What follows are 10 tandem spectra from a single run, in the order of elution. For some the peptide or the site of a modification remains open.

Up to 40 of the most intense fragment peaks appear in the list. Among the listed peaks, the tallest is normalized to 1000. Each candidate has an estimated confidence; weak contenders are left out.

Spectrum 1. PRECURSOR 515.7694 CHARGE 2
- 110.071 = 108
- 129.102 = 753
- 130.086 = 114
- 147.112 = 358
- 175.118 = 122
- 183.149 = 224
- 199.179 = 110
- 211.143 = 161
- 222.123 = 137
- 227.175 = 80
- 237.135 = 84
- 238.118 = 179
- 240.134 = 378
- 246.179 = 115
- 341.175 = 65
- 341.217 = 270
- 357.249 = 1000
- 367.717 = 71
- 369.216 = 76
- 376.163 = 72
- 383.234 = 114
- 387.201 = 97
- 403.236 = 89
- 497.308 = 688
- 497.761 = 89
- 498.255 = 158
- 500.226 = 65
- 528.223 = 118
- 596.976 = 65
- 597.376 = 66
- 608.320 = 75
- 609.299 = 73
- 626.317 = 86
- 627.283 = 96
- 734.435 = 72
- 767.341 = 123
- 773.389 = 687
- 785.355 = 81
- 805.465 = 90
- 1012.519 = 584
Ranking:
1. EKFQDHVK [90%]
Calculated monoisotopic mass: 1029.5243 Da
Bond coverage: 6 of 7
Assignments: y1-H2O 129.10 | y6 773.39 | b2-H2O 240.13 | y1 147.11 | y4 498.26 | b6-H2O 767.34 | y2 246.18 | y3 383.23 | y1-NH3 130.09 | imm. H 110.07 | y6^2+ 387.20 | y5 626.32 | b6 785.36 | y5-H2O 608.32 | y5-NH3 609.30

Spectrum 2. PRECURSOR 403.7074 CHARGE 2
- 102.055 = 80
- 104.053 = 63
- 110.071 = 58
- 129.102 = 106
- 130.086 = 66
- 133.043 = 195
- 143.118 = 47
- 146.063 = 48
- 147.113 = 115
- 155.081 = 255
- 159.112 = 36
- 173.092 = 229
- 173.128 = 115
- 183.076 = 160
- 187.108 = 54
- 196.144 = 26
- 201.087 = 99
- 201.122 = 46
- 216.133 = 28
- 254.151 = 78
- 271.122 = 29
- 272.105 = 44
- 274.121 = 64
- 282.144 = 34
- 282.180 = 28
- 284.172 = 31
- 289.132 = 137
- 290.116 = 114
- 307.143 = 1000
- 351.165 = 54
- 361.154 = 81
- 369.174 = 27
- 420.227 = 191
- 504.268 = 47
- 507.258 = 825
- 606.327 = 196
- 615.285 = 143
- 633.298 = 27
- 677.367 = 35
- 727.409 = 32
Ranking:
1. EAVSIC[+57.0215]K [99%]
Calculated monoisotopic mass: 805.4004 Da
Bond coverage: 6 of 6
Assignments: y2 307.14 | y4 507.26 | a2 173.09 | y5 606.33 | imm. C(cam) 133.04 | y3 420.23 | b2-H2O 183.08 | y2-H2O 289.13 | internal SI-CO 173.13 | y1 147.11 | y2-NH3 290.12 | y1-H2O 129.10 | b2 201.09 | internal SIC[+57.0215] 361.15 | a1 102.06 | y1-NH3 130.09 | internal IC[+57.0215] 274.12 | internal VS 187.11 | internal SI 201.12 | internal VS-CO 159.11 | y6 677.37 | b3-H2O 282.14 | b4-H2O 369.17

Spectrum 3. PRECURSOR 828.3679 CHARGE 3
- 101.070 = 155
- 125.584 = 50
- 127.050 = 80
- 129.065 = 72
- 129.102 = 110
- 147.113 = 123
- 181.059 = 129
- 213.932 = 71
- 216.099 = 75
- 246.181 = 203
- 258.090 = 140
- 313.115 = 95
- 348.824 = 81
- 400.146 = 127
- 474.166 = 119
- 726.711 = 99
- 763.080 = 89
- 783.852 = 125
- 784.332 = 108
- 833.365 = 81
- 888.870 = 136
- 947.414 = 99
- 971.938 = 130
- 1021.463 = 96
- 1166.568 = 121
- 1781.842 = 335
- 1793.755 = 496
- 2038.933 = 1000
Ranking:
1. GASDNPC[+57.0215]SEVYHGPHANSEVEVK [90%]
Calculated monoisotopic mass: 2482.0819 Da
Bond coverage: 8 of 22
Assignments: y18 2038.93 | b17 1793.76 | y16 1781.84 | y2 246.18 | a2 101.07 | internal PC[+57.0215] 258.09 | b17-NH3^2+ 888.87 | y1 147.11 | y11 1166.57 | internal PC[+57.0215]SE 474.17 | y1-H2O 129.10 | b4-H2O 313.12 | b3 216.10 | b2 129.07

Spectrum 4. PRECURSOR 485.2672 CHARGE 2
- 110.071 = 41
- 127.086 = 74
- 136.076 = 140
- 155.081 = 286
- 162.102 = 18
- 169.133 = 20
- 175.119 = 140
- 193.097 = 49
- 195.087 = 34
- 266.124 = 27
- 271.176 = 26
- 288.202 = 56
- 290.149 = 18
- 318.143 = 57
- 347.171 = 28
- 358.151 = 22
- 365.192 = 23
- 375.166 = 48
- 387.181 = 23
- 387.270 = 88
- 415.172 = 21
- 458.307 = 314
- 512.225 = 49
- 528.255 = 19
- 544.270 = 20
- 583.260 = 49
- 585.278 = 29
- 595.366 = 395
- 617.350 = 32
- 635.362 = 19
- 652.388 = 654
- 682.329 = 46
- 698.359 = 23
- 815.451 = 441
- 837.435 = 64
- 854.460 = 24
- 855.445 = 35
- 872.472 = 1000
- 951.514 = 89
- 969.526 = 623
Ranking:
1. HMKDAVLR [60%]
Assignments: prec 969.53 | y7-NH3 815.45 | y4 458.31 | y1 175.12 | y3 387.27 | y2 288.20 | b5 583.26 | b4 512.23 | internal MKD 375.17 | b6 682.33 | imm. H 110.07 | y2-NH3 271.18

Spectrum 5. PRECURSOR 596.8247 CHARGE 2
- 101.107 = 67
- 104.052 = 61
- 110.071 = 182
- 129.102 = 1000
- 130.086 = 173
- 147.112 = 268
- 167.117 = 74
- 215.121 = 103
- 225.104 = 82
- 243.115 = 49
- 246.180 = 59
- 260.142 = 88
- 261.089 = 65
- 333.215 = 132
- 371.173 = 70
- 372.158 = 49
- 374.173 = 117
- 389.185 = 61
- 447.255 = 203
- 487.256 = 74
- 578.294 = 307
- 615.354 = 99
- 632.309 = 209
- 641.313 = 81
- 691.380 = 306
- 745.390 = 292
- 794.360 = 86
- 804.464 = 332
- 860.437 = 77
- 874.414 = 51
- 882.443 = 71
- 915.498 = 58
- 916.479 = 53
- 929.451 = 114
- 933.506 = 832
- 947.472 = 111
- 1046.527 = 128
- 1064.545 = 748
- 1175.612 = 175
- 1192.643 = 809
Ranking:
1. KMELLMNSVK [99%]
Calculated monoisotopic mass: 1191.6356 Da
Bond coverage: 9 of 9
Assignments: y1-H2O 129.10 | y8 933.51 | prec 1192.64 | y9 1064.55 | y7 804.46 | y5 578.29 | y6 691.38 | y1 147.11 | y4 447.26 | y1-NH3 130.09 | y3 333.22 | b9 1046.53 | internal MEL 374.17 | b8-H2O 929.45 | b8 947.47 | b5 615.35 | b2 260.14 | b7 860.44 | internal MELL 487.26 | b3-H2O 371.17 | a1 101.11 | internal ME 261.09 | imm. M 104.05 | b3 389.19 | y2 246.18 | y8-H2O 915.50 | y8-NH3 916.48 | b2-NH3 243.12 | b3-NH3 372.16

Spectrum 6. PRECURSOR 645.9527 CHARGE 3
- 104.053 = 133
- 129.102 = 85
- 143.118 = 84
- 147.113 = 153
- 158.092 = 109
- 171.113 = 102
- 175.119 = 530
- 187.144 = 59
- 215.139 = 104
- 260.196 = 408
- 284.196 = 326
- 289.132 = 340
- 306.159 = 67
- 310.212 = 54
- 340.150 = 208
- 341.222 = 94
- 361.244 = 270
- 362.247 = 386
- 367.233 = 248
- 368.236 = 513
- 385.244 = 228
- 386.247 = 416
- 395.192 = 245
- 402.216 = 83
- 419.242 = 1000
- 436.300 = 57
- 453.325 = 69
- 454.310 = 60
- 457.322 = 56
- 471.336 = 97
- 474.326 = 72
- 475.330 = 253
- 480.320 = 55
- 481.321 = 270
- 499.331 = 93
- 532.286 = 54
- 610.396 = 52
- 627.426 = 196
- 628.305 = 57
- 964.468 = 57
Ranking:
1. AMNQQHMMPSQAFQMR [60%]
Assignments: y1 175.12 | a3 289.13 | imm. M 104.05 | y1-NH3 158.09 | y2 306.16 | y8 964.47

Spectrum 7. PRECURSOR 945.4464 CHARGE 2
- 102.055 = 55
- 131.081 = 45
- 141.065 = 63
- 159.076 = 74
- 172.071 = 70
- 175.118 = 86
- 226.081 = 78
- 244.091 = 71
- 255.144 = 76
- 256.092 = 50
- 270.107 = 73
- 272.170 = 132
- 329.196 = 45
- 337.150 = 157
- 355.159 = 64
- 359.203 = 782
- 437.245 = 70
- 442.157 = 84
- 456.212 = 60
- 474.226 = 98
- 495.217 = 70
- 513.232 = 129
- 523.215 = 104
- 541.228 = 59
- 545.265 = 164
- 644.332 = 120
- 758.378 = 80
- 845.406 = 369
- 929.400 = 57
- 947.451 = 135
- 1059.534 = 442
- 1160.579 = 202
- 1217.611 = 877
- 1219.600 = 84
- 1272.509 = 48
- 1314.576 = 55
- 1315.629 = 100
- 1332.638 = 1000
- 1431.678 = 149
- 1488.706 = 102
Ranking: unknown

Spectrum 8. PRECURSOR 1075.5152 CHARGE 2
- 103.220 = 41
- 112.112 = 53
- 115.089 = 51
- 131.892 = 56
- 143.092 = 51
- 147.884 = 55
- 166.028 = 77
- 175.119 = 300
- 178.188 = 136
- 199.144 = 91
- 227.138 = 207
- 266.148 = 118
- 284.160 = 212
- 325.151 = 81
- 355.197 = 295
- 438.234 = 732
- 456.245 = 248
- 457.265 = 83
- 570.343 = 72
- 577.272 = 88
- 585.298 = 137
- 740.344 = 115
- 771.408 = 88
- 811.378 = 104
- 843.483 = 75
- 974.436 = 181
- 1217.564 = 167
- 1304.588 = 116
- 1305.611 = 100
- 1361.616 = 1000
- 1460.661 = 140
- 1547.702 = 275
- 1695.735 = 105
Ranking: none found

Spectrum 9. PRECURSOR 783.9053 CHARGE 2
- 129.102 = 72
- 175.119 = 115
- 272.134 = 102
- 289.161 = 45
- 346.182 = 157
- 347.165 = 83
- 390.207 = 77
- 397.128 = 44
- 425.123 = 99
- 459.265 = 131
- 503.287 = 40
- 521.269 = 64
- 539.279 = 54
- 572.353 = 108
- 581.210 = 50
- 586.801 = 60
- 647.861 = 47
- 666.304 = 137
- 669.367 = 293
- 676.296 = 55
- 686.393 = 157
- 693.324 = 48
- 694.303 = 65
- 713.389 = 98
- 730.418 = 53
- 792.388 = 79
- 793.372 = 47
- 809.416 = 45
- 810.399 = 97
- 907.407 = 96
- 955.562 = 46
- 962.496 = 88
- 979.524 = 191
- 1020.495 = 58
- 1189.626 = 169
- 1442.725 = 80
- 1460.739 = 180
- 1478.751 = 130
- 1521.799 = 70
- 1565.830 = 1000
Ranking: not identified

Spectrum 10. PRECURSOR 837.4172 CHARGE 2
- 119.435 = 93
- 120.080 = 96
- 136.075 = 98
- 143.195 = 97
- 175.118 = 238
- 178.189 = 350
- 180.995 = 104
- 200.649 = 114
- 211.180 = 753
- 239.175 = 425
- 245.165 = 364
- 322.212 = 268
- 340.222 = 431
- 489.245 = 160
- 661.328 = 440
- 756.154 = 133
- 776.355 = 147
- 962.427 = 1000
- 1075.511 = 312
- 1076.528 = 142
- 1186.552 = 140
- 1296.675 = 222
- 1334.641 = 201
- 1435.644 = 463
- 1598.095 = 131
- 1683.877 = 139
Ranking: unassigned

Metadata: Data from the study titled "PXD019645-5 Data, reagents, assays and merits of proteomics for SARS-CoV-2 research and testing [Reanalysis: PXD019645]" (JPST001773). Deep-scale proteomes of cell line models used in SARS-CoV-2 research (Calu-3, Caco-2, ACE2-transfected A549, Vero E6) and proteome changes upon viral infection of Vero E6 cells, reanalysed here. The digest was prepared with trypsin. Data acquired on Orbitrap Fusion Lumos.